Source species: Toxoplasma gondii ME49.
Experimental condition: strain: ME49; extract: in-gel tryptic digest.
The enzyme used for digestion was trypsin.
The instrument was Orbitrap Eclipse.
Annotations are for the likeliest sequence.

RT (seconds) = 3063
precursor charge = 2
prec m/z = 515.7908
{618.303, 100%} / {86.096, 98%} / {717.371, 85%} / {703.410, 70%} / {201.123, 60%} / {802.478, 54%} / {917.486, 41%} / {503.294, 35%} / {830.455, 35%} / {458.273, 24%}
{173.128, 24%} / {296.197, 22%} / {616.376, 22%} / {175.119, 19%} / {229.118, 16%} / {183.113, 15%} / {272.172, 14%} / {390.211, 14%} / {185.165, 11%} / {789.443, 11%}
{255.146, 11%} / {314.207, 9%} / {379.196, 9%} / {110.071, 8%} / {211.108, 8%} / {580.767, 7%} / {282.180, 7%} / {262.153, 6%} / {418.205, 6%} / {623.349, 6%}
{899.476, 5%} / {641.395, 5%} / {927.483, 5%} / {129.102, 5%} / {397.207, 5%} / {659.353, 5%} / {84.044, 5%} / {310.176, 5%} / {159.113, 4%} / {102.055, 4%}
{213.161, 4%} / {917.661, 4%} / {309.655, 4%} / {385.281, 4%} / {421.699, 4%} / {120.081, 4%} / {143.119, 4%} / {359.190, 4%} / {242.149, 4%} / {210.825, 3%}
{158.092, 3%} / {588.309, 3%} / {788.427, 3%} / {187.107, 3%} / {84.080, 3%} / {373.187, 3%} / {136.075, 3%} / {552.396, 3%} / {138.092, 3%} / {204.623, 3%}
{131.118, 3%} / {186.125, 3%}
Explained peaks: 175.119 y1, 272.172 y2, 458.273 y4, 618.303 y5, 309.655 y5^2+, 717.371 y6, 359.190 y6^2+, 830.455 y7, 917.486 y8, 201.123 b2, 314.207 b3, 158.092 y1-NH3, 255.146 y2-NH3, 899.476 y8-H2O, 183.113 b2-H2O, 296.197 b3-H2O, 173.128 a2, 159.113 internal-SV-CO, 185.165 internal-IV-CO, 187.107 internal-SV, 213.161 internal-IV, 86.096 Imm-L/I
Ranking: {"LSIVC[+57.0215]SVPR": 0.99}
Mods: carbamidomethylation on C5
Formula: C44H79N13O13S
Calculated mass: 1029.5641 Da
Precursor mass error: +2.9 ppm
Matched intensity: 62%
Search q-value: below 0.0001
From protein: NUP210 Ig-like domain-containing protein (TGME49_297745, S8GJZ6)
Location: 1330-1338
Protein's organism: Toxoplasma gondii
Residues the ladder does not order: S6-V7
Further peaks fit a co-eluting peptide: EVVSLLQSR (2+, m/z 515.80): 229.118 b2, 262.153 y2, 390.211 y3, 503.294 y4, 616.376 y5, 703.410 y6, 802.478 y7